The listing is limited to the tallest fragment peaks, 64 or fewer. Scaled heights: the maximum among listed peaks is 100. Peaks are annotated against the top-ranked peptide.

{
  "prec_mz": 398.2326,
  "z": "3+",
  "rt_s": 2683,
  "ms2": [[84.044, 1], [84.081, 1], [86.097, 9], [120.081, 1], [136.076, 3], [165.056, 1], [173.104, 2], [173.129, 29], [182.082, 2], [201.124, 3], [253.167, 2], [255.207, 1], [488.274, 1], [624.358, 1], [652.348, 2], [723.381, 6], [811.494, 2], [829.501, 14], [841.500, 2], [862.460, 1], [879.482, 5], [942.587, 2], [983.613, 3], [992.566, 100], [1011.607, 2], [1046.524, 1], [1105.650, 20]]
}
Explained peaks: 182.082: y1, 652.348: y6, 723.381: y7, 879.482: y8, 992.566: y9, 1105.650: y10, 201.124: b2, 841.500: b8, 1011.607: b10, 862.460: y8-17, 488.274: y9-17^2, 173.129: a2, 983.613: a10, 86.097: Imm-L/I, 136.076: Imm-Y
Peptide call: SLIRAGSRVAY, probability 0.99
Modified residues: none | Elemental formula: C52H89N17O15 | Calculated monoisotopic mass: 1191.6724 Da | Precursor mass error: +3.0 ppm | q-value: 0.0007 | Residues whose order the peaks leave open: G6-R8, V9-A10

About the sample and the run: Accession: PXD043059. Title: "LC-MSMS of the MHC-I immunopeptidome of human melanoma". The sample under study is from Homo sapiens. Sample conditions: extract: MHC class I immunoprecipitated peptides. Which protease was used? None; the peptides were measured undigested. Instrument for these spectra: orbitrap.